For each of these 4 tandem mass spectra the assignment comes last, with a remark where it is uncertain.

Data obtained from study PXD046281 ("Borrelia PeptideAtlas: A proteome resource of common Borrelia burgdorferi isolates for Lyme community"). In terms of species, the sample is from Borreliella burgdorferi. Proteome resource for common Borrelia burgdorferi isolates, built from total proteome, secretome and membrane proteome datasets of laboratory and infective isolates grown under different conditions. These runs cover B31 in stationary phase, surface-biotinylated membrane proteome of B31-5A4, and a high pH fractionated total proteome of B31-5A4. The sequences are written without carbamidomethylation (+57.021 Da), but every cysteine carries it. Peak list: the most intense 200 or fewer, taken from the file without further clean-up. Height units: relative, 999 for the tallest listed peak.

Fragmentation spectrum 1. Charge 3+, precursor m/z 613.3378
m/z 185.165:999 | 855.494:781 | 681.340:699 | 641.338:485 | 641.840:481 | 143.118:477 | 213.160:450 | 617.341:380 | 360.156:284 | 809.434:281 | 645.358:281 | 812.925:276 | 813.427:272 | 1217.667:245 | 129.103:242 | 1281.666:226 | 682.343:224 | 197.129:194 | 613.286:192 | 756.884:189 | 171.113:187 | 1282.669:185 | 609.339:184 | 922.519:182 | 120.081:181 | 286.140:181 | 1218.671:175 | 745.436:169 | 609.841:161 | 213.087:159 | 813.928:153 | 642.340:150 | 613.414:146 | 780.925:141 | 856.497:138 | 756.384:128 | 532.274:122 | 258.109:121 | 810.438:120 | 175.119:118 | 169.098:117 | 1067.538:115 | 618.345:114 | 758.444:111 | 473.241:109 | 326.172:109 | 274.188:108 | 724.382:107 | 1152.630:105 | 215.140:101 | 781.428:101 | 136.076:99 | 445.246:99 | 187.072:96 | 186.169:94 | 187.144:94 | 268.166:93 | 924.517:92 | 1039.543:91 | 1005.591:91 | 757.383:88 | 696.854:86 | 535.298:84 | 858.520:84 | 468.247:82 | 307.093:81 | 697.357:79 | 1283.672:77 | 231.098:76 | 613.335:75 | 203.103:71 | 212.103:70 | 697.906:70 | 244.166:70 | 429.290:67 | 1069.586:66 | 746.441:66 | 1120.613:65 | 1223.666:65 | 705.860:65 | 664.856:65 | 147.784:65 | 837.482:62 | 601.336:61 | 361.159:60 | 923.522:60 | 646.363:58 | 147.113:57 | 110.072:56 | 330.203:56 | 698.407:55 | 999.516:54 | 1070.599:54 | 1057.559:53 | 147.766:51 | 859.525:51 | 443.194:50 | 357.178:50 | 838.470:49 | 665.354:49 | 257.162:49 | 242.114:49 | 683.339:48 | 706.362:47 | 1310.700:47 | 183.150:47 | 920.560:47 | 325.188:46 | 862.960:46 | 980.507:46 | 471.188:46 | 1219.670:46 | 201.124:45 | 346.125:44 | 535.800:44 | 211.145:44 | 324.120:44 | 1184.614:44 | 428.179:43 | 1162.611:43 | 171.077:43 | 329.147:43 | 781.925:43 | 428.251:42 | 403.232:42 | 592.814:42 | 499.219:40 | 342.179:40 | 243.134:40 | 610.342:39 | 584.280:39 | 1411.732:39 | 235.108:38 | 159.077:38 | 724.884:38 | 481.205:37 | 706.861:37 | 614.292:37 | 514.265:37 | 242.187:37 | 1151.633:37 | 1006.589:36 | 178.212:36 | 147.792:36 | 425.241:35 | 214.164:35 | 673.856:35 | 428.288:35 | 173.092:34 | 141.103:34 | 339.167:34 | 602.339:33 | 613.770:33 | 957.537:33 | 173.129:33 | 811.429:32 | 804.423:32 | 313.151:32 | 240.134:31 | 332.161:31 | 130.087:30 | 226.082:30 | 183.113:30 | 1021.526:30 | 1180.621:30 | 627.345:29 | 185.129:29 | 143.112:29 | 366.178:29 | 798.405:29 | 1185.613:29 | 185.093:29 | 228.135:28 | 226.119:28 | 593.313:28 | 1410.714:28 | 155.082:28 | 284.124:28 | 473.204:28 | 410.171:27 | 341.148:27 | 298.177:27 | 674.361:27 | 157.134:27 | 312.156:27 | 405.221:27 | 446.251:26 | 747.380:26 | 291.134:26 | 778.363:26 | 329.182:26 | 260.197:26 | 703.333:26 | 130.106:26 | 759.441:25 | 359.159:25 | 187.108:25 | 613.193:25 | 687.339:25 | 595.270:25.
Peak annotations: 120.081 -> immonium F, 136.076 -> immonium Y, 175.119 -> y(1), 185.165 -> a(2), 186.169 -> a(2) isotope, 213.160 -> b(2), 214.164 -> b(2) isotope, 257.162 -> y(2)-17, 274.188 -> y(2), 360.156 -> int PDF, 361.159 -> int PDF isotope, 405.221 -> y(6)^2, 410.171 -> int YM[Oxidation]V, 473.241 -> int PDFL, 535.298 -> y(8)^2, 535.800 -> y(8)^2 isotope, 592.814 -> y(9)^2, 593.313 -> y(9)^2 isotope, 601.336 -> int PDFLK, 602.339 -> int PDFLK isotope, 609.339 -> y(10)-64^2, 609.841 -> y(10)-64^2 isotope, 610.342 -> y(10)-64^2 2nd isotope, 617.341 -> y(5)-64, 618.345 -> y(5)-64 isotope, 641.338 -> y(10)^2, 641.840 -> y(10)^2 isotope, 642.340 -> y(10)^2 2nd isotope, 673.856 -> y(11)-64^2, 674.361 -> y(11)-64^2 isotope, 681.340 -> y(5), 682.343 -> y(5) isotope, 683.339 -> y(5) 2nd isotope, 696.854 -> y(11)-18^2, 697.357 -> y(11)-18^2 isotope, 705.860 -> y(11)^2, 706.362 -> y(11)^2 isotope, 706.861 -> y(11)^2 2nd isotope, 724.382 -> y(12)-64^2, 724.884 -> y(12)-64^2 isotope, 745.436 -> y(6)-64, 746.441 -> y(6)-64 isotope, 747.380 -> y(12)-18^2, 756.384 -> y(12)^2, 756.884 -> y(12)^2 isotope, 757.383 -> y(12)^2 2nd isotope, 780.925 -> y(13)-64^2, 781.428 -> y(13)-64^2 isotope, 781.925 -> y(13)-64^2 2nd isotope, 809.434 -> y(6), 810.438 -> y(6) isotope, 811.429 -> y(6) 2nd isotope, 812.925 -> y(13)^2, 813.427 -> y(13)^2 isotope, 813.928 -> y(13)^2 2nd isotope, 858.520 -> y(7)-64, 859.525 -> y(7)-64 isotope, 922.519 -> y(7), 923.522 -> y(7) isotope, 1005.591 -> y(8)-64, 1006.589 -> y(8)-64 isotope, 1069.586 -> y(8), 1070.599 -> y(8) isotope, 1120.613 -> y(9)-64, 1184.614 -> y(9), 1185.613 -> y(9) isotope, 1217.667 -> y(10)-64, 1218.671 -> y(10)-64 isotope, 1219.670 -> y(10)-64 2nd isotope, 1281.666 -> y(10), 1282.669 -> y(10) isotope, 1283.672 -> y(10) 2nd isotope, 1410.714 -> y(11), 1411.732 -> y(11) isotope
Possible identities:
* LVLTEPDFLKPYM[Oxidation]VR as its M+1 isotope - confident

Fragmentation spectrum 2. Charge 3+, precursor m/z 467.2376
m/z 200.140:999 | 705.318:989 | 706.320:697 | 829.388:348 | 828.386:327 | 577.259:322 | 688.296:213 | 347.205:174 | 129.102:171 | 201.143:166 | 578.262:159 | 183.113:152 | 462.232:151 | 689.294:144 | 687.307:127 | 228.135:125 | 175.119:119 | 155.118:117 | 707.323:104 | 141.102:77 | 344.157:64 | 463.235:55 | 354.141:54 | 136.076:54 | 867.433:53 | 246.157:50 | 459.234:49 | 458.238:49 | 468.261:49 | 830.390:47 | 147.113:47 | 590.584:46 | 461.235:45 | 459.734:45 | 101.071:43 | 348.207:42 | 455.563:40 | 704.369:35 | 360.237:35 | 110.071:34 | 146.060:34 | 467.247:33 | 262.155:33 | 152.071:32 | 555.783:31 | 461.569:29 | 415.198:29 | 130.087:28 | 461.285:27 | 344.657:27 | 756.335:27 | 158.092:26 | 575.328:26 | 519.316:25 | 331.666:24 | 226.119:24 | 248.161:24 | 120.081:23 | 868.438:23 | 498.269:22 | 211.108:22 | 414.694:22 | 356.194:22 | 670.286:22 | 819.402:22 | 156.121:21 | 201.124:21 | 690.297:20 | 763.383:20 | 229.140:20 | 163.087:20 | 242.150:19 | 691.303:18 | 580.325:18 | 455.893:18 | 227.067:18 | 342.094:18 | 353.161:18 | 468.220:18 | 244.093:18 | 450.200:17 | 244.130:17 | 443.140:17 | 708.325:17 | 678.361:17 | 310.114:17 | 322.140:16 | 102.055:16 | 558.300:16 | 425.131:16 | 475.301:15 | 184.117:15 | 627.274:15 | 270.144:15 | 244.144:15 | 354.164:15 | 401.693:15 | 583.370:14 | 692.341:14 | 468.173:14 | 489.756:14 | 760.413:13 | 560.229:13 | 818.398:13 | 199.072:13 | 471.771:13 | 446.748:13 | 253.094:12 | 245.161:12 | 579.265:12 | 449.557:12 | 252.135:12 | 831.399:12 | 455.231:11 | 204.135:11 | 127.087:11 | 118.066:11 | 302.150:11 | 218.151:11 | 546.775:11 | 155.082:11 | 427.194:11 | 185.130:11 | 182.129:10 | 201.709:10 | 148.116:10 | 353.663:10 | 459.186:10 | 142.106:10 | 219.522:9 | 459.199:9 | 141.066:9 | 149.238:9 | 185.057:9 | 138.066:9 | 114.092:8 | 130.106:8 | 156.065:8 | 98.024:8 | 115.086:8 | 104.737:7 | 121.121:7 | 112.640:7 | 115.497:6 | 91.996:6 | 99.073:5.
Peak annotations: no ion series assigned
Possible identities: unknown

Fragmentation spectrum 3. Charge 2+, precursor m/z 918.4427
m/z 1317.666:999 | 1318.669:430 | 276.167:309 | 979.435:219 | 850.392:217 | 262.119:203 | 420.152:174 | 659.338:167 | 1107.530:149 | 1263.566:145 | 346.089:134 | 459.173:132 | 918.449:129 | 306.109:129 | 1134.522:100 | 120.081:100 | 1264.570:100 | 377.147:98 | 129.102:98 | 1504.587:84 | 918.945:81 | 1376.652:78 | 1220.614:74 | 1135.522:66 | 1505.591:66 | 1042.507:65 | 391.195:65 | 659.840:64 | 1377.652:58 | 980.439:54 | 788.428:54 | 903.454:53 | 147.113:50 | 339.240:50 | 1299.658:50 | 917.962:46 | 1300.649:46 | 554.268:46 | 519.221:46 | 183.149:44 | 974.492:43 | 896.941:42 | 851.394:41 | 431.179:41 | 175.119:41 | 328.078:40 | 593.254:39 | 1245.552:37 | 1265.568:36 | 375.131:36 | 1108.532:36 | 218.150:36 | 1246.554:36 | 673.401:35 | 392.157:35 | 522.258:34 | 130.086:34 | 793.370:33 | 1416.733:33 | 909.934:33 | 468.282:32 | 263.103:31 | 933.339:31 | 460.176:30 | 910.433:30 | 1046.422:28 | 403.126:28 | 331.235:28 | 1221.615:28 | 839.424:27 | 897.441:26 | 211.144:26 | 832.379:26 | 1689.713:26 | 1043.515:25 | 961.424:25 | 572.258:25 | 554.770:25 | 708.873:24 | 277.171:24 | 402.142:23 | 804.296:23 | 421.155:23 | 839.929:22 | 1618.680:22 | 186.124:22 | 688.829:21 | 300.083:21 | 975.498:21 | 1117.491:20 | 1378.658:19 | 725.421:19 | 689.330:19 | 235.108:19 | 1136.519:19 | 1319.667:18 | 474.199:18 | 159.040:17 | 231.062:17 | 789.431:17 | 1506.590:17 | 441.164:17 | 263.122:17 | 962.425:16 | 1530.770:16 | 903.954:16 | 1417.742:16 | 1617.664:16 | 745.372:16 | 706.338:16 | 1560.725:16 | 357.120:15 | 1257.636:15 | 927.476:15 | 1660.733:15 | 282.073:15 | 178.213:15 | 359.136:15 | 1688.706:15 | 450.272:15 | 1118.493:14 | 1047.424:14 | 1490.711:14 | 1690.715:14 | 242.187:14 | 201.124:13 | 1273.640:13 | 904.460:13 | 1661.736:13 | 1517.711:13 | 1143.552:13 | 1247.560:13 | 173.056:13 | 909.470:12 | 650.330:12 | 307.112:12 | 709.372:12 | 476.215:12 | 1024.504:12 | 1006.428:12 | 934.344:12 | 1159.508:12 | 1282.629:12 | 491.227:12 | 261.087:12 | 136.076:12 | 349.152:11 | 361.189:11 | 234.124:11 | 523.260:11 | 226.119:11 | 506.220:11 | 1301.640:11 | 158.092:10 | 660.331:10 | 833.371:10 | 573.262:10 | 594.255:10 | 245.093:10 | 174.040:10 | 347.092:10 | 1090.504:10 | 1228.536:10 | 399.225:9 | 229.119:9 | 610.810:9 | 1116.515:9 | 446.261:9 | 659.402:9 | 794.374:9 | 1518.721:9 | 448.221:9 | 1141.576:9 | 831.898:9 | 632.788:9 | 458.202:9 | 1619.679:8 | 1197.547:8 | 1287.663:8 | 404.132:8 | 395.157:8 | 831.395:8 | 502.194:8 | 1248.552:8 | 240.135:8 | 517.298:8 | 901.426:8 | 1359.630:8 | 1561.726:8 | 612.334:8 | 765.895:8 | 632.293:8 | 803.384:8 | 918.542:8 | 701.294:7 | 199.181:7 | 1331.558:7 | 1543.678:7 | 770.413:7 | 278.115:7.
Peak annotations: 120.081 -> immonium F, 158.092 -> y(1)-17, 175.119 -> y(1), 183.149 -> int PL-28, 201.124 -> int SI, 211.144 -> int PL, 231.062 -> int DD, 235.108 -> int FN[Deamidated]-28, 242.187 -> int LK, 263.103 -> int FN[Deamidated], 276.167 -> y(2), 277.171 -> y(2) isotope, 339.240 -> int PLK, 391.195 -> y(3), 431.179 -> int ISDD, 468.282 -> int PLKE, 506.220 -> y(4), 522.258 -> b(9)^2, 554.268 -> y(10)^2, 554.770 -> y(10)^2 isotope, 593.254 -> y(5), 594.255 -> y(5) isotope, 610.810 -> y(11)^2, 612.334 -> int PLKEGS, 650.330 -> y(12)-18^2, 659.338 -> y(12)^2, 659.840 -> y(12)^2 isotope, 660.331 -> y(12)^2 2nd isotope, 706.338 -> y(6), 708.873 -> y(13)^2, 709.372 -> y(13)^2 isotope, 793.370 -> y(7), 794.374 -> y(7) isotope, 832.379 -> y(8)-18, 833.371 -> y(8)-17, 839.424 -> b(7)-18, 850.392 -> y(8), 851.394 -> y(8) isotope, 909.934 -> parent-17^2, 910.433 -> parent-17^2 isotope, 918.449 -> parent^2, 918.945 -> parent^2 isotope, 961.424 -> y(9)-18, 962.425 -> y(9)-18 isotope, 979.435 -> y(9), 980.439 -> y(9) isotope, 1090.504 -> y(10)-17, 1107.530 -> y(10), 1108.532 -> y(10) isotope, 1220.614 -> y(11), 1221.615 -> y(11) isotope, 1299.658 -> y(12)-18, 1300.649 -> y(12)-18 isotope, 1301.640 -> y(12)-18 2nd isotope, 1317.666 -> y(12), 1318.669 -> y(12) isotope, 1319.667 -> y(12) 2nd isotope, 1416.733 -> y(13), 1417.742 -> y(13) isotope, 1543.678 -> b(14)-17
Possible identities:
* [Acetyl]-DFN[Deamidated]VPLKEGSISDDTR - leaning
* [Acetyl]-DFNVPLKEGSISDDTR as its M+1 isotope - doubtful
A deamidated peptide is hard to tell from a heavier isotope of the unmodified one.

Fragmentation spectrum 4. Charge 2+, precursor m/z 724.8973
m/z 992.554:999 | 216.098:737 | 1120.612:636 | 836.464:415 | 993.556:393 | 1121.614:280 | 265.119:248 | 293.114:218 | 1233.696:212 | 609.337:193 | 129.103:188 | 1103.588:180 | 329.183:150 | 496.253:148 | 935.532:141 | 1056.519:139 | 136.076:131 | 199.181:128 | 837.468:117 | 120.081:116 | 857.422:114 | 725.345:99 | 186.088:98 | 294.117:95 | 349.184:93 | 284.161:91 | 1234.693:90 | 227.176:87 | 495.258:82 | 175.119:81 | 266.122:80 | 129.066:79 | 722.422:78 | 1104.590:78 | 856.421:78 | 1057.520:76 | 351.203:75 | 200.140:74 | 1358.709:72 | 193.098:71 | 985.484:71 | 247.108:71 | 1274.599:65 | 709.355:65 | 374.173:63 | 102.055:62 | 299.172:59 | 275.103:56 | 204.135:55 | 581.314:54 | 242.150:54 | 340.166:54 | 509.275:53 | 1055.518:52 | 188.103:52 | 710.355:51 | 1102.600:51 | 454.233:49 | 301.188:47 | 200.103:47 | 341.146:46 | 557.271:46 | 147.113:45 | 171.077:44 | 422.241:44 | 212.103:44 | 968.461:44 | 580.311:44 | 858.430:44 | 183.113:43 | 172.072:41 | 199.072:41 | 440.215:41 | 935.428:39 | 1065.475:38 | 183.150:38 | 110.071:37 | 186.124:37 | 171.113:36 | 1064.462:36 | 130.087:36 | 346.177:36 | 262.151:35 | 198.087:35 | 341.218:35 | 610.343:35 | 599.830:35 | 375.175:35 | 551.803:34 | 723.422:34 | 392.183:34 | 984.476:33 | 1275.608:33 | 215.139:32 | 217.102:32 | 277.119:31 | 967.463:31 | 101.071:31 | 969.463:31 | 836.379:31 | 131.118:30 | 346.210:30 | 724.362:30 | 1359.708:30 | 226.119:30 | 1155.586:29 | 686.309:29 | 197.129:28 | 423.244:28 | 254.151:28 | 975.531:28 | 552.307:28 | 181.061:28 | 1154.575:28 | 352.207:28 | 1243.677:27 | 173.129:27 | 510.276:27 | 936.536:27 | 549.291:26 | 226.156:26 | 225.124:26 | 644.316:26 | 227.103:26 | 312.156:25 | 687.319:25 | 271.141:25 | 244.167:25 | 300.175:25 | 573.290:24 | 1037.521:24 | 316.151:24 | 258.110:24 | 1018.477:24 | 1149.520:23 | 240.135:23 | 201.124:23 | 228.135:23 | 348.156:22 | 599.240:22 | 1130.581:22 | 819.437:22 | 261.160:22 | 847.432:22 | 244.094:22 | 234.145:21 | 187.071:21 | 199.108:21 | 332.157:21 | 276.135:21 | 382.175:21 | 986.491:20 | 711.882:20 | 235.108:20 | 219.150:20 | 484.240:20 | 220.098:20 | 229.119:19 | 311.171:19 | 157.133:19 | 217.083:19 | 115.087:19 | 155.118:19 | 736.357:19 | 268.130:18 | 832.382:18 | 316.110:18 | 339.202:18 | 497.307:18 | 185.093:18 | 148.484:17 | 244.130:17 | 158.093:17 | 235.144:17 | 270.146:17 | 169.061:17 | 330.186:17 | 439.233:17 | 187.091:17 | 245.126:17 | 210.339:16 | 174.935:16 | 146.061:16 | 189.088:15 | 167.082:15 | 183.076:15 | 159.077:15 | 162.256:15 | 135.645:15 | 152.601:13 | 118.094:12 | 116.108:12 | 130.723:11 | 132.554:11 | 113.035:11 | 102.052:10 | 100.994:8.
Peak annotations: no ion series assigned
Possible identities: unassigned